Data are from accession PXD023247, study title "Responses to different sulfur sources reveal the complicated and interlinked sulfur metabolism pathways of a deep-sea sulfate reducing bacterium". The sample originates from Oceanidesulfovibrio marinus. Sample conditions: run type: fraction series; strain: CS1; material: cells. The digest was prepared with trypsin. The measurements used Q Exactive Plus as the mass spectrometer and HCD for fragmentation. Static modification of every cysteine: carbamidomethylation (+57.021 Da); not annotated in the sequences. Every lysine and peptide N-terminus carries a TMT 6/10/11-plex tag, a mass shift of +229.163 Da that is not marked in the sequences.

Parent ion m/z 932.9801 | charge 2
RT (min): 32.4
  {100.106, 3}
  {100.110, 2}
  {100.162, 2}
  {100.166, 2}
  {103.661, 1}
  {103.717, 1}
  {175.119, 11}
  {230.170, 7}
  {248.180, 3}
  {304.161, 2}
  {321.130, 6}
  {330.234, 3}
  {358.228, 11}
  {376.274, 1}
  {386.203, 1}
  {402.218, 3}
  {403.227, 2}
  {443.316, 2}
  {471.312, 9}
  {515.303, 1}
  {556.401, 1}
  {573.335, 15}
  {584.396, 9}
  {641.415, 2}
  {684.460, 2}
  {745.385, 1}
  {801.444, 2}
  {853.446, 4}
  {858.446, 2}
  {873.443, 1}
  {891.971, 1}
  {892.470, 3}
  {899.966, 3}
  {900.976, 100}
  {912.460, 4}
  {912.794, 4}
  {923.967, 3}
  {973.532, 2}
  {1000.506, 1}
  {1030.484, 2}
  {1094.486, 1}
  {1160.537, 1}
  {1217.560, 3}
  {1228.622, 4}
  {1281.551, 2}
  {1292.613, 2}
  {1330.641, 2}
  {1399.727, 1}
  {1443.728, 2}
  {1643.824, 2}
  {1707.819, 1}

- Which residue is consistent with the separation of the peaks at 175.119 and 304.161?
  That is a gap of 129.042, so it matches glutamate (E) (residue mass 129.043).

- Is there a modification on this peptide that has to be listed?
  Yes, this peptide has oxidation on M8.

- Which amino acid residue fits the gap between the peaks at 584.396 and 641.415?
  Difference 57.019, in line with glycine (G) (residue mass 57.021).

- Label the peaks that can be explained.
  175.119  y1 +R
304.161  y2 +E
403.227  y3 +V
573.335  y5 +AV
745.385  y7 +GD
1281.551  y12
358.228  b1 +Q
471.312  b2 +L
584.396  b3 +L
641.415  b4 +G
801.444  b5 +C
973.532  b7 +TA
1292.613  b10 +M[Oxidation]GD
386.203  y3-NH3
1000.506  y10-CH4SO
1160.537  y11-CH4SO
1217.560  y12-CH4SO
1330.641  y13-CH4SO
1443.728  y14-CH4SO
1228.622  b10-CH4SO
330.234  a1
443.316  a2
556.401  a3
900.976  precursor-CH4SO²⁺
923.967  precursor-H2O²⁺
230.170  intact tag

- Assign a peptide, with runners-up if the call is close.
  * QLLGCTAM[Oxidation]GDAVVER (0.99)

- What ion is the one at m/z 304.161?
  The ion y2 accounts for m/z 304.161: the last 2 residues (ER), charge 1+.

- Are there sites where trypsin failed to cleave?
  None were missed.

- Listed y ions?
  y1, y2, y3, y5, y7 and y12.

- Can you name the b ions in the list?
  b1, b2, b3, b4, b5, b7 and b10.